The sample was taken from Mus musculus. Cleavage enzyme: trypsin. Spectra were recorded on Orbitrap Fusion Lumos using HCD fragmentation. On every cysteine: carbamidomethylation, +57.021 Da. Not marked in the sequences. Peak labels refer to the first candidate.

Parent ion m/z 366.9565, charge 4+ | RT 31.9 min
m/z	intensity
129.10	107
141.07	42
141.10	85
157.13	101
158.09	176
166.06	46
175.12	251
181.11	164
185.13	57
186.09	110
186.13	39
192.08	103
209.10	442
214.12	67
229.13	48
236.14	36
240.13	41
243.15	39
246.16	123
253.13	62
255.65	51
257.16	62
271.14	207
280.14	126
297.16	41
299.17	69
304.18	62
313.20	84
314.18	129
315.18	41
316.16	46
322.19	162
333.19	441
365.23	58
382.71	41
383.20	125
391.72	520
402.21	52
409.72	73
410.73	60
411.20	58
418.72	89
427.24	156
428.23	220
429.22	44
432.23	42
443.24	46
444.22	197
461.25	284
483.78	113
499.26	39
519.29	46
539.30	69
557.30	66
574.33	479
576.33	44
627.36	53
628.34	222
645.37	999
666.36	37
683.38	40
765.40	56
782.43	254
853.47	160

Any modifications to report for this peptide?
Yes, list a diglycine remnant of ubiquitin on K2.

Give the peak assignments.
175.12 is y1+, 246.16 is y2+, 333.19 is y3+, 461.25 is y4+, 574.33 is y5+, 645.37 is y6+, 782.43 is y7+, 391.72 is y7++, 853.47 is y8+, 427.24 is y8++, 483.78 is y9++, 519.29 is y10++, 314.18 is b2+, 428.23 is b3+, 499.26 is b4+, 683.38 is b6+, 410.73 is b7++, 158.09 is y1-NH3+, 229.13 is y2-NH3+, 315.18 is y3-H2O+, 316.16 is y3-NH3+, 443.24 is y4-H2O+, 444.22 is y4-NH3+, 557.30 is y5-NH3+, 627.36 is y6-H2O+, 628.34 is y6-NH3+, 765.40 is y7-NH3+, 382.71 is y7-H2O++, 383.20 is y7-NH3++, 418.72 is y8-NH3++, 297.16 is b2-NH3+, 411.20 is b3-NH3+, 666.36 is b6-NH3+, 402.21 is b7-NH3++, 157.13 is int AL-CO, 181.11 is int AH-CO, 185.13 is int AL, 186.09 is int NA, 209.10 is int AH, 280.14 is int AHA, 299.17 is int NAL, 322.19 is int LAH

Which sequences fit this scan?
AK[GG]NALAHALQSAR 0.99

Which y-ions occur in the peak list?
y1, y2, y3, y4, y5, y6, y7, y8, y9 and y10.